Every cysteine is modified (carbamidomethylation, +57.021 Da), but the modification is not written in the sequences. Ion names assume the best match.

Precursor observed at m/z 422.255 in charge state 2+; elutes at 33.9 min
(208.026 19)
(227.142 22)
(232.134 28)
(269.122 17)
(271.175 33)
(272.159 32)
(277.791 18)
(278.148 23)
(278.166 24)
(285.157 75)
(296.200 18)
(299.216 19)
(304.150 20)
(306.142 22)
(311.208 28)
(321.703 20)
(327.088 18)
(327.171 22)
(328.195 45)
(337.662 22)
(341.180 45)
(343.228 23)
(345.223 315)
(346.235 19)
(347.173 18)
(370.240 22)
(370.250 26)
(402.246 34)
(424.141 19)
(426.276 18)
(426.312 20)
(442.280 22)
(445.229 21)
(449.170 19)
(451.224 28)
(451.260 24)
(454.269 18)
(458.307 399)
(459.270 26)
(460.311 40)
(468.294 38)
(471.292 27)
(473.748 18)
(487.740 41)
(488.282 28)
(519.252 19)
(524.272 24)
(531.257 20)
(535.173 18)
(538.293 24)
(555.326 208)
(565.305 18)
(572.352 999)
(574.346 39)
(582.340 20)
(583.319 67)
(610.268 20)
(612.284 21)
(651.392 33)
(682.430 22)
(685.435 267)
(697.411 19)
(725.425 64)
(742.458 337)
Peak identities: y3 +LGR at 345.223, y4 +L at 458.307, y5 +N at 572.352, y6 +L at 685.435, y6++ at 343.228, y7 +G at 742.458, b3 +TGL at 272.159, y3-NH3 at 328.195, y5-NH3 at 555.326, y5-NH3++ at 278.166, y7-NH3 at 725.425, b7-H2O at 651.392, int. GLN at 285.157
Likeliest peptide: TGLNLLGR
Probability correct: 99%
Competing matches: none in contention
Monoisotopic mass: 842.4974 Da; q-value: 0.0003; Species: Caulobacter vibrioides; Neutral mass: 842.495 Da

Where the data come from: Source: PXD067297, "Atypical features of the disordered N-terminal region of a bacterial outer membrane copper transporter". Derived from Caulobacter vibrioides NA1000. Sample details: strain: NA1000; medium: PYE. Digestion of the proteins employed trypsin. Which instrument? timsTOF Pro.